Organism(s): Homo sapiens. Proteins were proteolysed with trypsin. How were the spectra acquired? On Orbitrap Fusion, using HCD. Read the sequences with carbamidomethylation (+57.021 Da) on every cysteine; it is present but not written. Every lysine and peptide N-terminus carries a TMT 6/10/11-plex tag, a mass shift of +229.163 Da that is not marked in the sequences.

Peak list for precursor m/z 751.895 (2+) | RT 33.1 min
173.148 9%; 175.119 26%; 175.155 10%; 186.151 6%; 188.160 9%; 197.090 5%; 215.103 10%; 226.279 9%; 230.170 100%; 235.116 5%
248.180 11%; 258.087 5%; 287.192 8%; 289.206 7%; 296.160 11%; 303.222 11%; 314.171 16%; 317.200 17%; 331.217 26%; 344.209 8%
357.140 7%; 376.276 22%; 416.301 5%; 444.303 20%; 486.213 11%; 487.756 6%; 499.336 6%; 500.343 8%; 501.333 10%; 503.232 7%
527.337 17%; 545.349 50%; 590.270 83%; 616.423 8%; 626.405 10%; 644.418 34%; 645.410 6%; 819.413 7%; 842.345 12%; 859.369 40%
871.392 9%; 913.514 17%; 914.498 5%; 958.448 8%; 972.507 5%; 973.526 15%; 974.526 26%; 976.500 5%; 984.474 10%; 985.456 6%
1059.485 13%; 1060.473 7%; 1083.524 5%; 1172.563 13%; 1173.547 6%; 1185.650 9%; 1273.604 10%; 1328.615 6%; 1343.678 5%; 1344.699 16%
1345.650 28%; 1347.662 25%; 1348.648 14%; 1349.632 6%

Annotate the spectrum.
175.12 y_1; 230.17 intact tag; 258.09 PC internal; 303.22 a_1; 331.22 b_1; 357.14 PGDS internal; 416.30 a_2; 444.30 b_2; 486.21 y_4-NH3; 503.23 y_4; 527.34 b_3-H2O; 545.35 b_3; 590.27 y_5; 616.42 a_4; 626.41 b_4-H2O; 644.42 b_4; 842.35 y_8-NH3; 859.37 y_8; 913.51 b_7; 958.45 y_9; 1059.49 y_10; 1172.56 y_11

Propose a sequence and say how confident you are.
TLTVPGDSPCAR
How sure: 0.99

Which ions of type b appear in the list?
b1, b2, b3, b4 and b7.

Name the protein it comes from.
Rab9 effector protein with kelch motifs (RABEPK, Q7Z6M1), residues 20 to 31.